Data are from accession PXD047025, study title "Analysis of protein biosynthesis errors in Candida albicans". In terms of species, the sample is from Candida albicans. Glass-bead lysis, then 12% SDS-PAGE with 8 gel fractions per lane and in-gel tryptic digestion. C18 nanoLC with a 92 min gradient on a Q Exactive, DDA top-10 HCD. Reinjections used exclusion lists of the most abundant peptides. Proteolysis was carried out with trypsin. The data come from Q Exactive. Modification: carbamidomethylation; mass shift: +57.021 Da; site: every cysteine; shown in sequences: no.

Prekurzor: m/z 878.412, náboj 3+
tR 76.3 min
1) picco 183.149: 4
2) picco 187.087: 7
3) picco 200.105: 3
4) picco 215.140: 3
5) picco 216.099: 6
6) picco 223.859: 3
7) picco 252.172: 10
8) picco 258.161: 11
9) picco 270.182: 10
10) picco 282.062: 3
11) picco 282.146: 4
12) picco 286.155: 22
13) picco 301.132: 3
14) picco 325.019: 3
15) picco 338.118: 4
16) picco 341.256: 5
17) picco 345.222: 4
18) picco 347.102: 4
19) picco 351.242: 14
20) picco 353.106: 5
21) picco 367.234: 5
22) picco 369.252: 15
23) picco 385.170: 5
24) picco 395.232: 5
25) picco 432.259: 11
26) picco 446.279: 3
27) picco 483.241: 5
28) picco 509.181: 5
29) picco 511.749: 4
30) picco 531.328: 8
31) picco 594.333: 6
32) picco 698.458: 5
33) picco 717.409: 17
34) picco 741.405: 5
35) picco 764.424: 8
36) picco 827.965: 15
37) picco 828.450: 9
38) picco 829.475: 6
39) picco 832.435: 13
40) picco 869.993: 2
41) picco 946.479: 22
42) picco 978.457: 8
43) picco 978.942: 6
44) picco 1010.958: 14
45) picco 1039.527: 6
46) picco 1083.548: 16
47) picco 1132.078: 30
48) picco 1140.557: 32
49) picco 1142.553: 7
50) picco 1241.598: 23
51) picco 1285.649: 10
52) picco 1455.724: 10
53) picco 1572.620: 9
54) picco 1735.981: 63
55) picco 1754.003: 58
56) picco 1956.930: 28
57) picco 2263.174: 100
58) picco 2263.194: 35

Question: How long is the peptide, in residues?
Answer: 23 residues.

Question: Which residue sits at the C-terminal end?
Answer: Residue: arginine (R).

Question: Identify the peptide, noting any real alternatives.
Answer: VWNTIGECM(ox)ATLTGHNDWVSAVR (99%)

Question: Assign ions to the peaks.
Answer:
258.161,a2
286.155,b2
345.222,y3
347.102,int GEC
432.259,y4
483.241,b4-H2O
531.328,y5
717.409,y6
832.435,y7
946.479,y8
1083.548,y9
1140.557,y10
1241.598,y11
1455.724,y13

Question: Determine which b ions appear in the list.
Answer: b2.

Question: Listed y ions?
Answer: y3, y4, y5, y6, y7, y8, y9, y10, y11 and y13.

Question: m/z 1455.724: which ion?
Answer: Peak at m/z 1455.724, assigned y13: the last 13 residues (TLTGHNDWVSAVR), charge 1+.

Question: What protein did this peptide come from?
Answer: Small ribosomal subunit protein RACK1 (ASC1, P83774), residues 134 to 156.